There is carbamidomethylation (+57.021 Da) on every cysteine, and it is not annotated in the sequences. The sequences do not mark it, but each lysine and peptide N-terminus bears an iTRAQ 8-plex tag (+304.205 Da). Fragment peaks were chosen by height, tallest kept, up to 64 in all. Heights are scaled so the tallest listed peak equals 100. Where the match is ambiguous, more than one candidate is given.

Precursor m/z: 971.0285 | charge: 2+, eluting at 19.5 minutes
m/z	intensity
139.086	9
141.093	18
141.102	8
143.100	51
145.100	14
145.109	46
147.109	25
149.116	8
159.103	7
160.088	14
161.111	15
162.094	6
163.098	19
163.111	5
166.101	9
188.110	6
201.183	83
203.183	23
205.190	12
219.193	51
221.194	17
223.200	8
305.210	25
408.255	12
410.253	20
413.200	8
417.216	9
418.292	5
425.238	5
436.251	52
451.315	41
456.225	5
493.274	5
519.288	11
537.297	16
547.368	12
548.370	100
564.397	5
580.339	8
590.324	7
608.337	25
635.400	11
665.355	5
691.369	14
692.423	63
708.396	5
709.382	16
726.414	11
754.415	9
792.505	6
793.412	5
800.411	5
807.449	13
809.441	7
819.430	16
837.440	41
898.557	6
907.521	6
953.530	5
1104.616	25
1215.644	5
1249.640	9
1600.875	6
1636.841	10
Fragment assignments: 305.210 [tag ion] | 408.255 [a1] | 413.200 [internal-PTVD] | 436.251 [b1] | 451.315 [y1] | 519.288 [b2-H2O] | 537.297 [b2] | 580.339 [a3] | 590.324 [b3-H2O] | 608.337 [b3] | 635.400 [y3] | 691.369 [b4-H2O] | 692.423 [y4] | 709.382 [b4] | 807.449 [y5] | 809.441 [a5] | 819.430 [b5-H2O] | 837.440 [b5] | 1104.616 [y8] | 1215.644 [y9-NH3] | 1249.640 [b9]
Possible identities:
1. MTATQPTVDGPSK [fairly confident, 95%]
Modifications: only the fixed ones
Chemical formula: C69[13C]14H141N21[15N]2O27S
Mass error: -3.8 ppm
Intensity explained: 38%
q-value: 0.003
Protein match: Glyceraldehyde-3-phosphate dehydrogenase (MAE_34890, B0JMM6)
Organism: Microcystis aeruginosa
Observed mass: 1940.042 Da
Peptide ends: one end was not made by the enzyme
Residues whose order the peaks leave open: P6-V8, P11-S12

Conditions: Sample species: Microcystis aeruginosa. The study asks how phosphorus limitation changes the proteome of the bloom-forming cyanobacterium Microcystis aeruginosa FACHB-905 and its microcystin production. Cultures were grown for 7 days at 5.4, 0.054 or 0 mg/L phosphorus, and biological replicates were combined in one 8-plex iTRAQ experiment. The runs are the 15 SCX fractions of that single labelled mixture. Conditions of this sample: strain: FACHB-905; material: cells; medium: BG-11 with varied phosphorus; time: 7 days; mixed conditions: phosphorus 5.4 mg/L (2 replicates), 0.054 mg/L (3 replicates), 0 mg/L (3 replicates); fraction: SCX fraction 5. Peptides were generated by digestion with trypsin. The mass spectrometer used was Q Exactive HF, with HCD as the fragmentation method.